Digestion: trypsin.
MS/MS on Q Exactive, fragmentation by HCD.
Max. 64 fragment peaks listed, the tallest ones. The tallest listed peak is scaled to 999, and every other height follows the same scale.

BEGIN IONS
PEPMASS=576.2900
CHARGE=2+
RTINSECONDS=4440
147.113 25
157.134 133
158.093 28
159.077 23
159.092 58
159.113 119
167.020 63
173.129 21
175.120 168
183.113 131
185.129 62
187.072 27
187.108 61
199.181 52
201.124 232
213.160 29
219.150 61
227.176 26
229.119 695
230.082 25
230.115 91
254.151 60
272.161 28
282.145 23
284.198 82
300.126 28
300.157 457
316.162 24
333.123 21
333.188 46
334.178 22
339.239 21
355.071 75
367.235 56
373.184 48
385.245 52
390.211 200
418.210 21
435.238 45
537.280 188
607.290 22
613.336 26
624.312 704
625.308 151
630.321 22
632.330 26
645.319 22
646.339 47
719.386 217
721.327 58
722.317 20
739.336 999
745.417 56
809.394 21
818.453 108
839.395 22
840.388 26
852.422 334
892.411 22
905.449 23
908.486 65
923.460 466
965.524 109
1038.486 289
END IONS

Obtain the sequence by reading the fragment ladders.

A precursor at m/z 576.2900 with charge 2+ means a neutral mass of 1150.565 Da.

y fragments, read from the C-terminus, starting with one water and one proton (19.018):
y1 175.120: +156.102 = R
y3 333.188: +158.068 = tentatively A + S, or G + T, order unknown
y4 390.211: +57.023 = G
y5 537.280: +147.069 = F
y6 624.312: +87.032 = S
y7 739.336: +115.024 = D
y8 852.422: +113.086 = L/I
y9 923.460: +71.038 = A
y10 1038.486: +115.026 = D
Gap from the last y ion to MH+: 113.09 = L/I

Series: b; read from: N-terminus; start: a proton (1.007):
b2 229.119: +228.112 = tentatively D + L/I, or E + V, or M + P, order unknown
b3 300.157: +71.038 = A

From these steps alone: LDALDSFG[gap 158.068]R. L = Leu or Ile.

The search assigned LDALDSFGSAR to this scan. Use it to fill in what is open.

SA weighs 158.069, for the gap of 158.068.
Peptide mass: 1150.562 Da (calculated).

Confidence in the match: secure, 99%
Ions assigned:
157.134: int. AL-CO
158.093: y1-NH3
159.077: int. SA
175.120: y1
185.129: int. AL
187.072: int. DA
201.124: a2
229.119: b2
272.161: a3
282.145: b3-H2O
300.157: b3
316.162: y3-NH3
333.188: y3
373.184: y4-NH3
390.211: y4
537.280: y5
607.290: y6-NH3
624.312: y6
721.327: y7-H2O
722.317: y7-NH3
739.336: y7
852.422: y8
905.449: y9-H2O
923.460: y9
1038.486: y10